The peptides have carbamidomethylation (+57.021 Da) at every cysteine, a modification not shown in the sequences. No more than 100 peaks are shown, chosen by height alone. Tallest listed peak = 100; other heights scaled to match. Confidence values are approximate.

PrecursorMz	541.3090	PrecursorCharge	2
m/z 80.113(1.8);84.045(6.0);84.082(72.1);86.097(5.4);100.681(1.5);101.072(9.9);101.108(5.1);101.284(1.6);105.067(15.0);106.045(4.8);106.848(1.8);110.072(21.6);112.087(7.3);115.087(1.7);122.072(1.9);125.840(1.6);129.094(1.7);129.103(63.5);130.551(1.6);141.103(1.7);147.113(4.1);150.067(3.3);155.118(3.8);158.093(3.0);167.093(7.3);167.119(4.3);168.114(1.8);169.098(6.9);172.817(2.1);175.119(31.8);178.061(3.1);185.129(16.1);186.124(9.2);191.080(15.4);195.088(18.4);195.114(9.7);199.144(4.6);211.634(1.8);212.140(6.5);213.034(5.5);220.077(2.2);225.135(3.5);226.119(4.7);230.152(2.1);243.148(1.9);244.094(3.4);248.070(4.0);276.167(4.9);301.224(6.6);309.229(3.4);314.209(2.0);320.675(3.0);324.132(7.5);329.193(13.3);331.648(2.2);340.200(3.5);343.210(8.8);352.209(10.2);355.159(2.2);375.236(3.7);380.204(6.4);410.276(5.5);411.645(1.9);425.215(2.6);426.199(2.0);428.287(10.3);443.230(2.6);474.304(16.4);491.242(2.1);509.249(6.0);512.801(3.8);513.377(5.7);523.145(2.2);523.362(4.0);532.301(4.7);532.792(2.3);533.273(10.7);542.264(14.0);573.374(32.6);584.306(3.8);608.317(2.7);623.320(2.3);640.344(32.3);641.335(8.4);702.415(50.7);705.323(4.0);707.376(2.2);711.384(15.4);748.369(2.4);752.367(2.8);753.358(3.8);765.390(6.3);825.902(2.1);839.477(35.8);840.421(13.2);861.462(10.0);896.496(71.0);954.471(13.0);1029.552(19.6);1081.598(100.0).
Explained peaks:
84.045: immonium E-18
84.082: immonium K-17
101.108: immonium K
110.072: immonium H
112.087: immonium R-17
158.093: y1-17
168.114: b2-18
169.098: b2-17
175.119: y1
186.124: b2
225.135: b3-18
226.119: b3-17
243.148: b3
276.167: y2
324.132: int. GHE
352.209: a4
375.236: y3
380.204: b4
474.304: y4
491.242: b5-18
509.249: b5
512.801: y9^2
532.301: parent-18^2
532.792: parent-17^2
573.374: y5
608.317: b6
702.415: y6
839.477: y7
896.496: y8
Peptide: GKGHEVVVTR [very strong]
Calculated mass: 1080.6040 Da; Precursor mass error: -0.5 ppm; Protein match: Thymidylate kinase (tmk1, A0ABY3Z2K3); Taxon: Streptomyces rimosus; Measured neutral mass: 1080.603 Da; Residues the ladder does not order: none

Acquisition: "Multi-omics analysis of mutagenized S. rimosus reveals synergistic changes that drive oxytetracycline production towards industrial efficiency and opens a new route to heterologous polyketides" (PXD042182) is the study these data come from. The sample comes from Streptomyces rimosus subsp. rimosus. Conditions of this sample: material: cells. Peptides were generated by digestion with trypsin. The peptides were measured on Q Exactive HF. The software merged each recognised isotope cluster into one peak at charge 1.